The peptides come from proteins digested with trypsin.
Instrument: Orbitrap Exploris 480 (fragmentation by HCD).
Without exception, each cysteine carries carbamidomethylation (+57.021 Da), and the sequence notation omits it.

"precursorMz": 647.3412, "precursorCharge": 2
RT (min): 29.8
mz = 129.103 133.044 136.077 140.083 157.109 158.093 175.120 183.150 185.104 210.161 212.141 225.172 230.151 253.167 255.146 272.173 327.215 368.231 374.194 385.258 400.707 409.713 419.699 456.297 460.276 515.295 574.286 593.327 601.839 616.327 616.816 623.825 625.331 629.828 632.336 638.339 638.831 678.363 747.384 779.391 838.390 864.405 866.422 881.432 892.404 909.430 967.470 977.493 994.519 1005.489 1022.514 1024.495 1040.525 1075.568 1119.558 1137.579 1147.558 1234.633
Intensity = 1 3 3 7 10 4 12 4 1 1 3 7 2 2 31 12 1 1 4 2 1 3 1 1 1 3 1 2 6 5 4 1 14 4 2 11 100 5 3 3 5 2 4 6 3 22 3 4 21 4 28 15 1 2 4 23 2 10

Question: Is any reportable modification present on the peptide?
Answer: No reportable modification.

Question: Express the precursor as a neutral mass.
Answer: 1292.668 Da; that is (m/z − 1.00728) times 2.

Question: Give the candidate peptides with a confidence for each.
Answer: RLGTSYCALPR [0.99]

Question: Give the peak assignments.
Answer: 133.04: Imm-C(cam) | 136.08: Imm-Y | 157.11: y1-H2O | 158.09: y1-NH3 | 175.12: y1 | 253.17: b2-NH3 | 255.15: y2-NH3 | 272.17: y2 | 327.22: b3 | 368.23: y3-NH3 | 385.26: y3 | 419.70: b7++ | 456.30: y4 | 515.30: b5 | 616.33: y5 | 638.34: prec-H2O++ | 638.83: prec-NH3++ | 678.36: b6 | 779.39: y6 | 838.39: b7 | 866.42: y7 | 881.43: a8 | 892.40: b8-NH3 | 909.43: b8 | 967.47: y8 | 994.52: a9 | 1005.49: b9-NH3 | 1022.51: b9 | 1024.50: y9 | 1119.56: b10 | 1137.58: y10

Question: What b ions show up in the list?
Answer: b3, b5, b6, b7, b8, b9 and b10.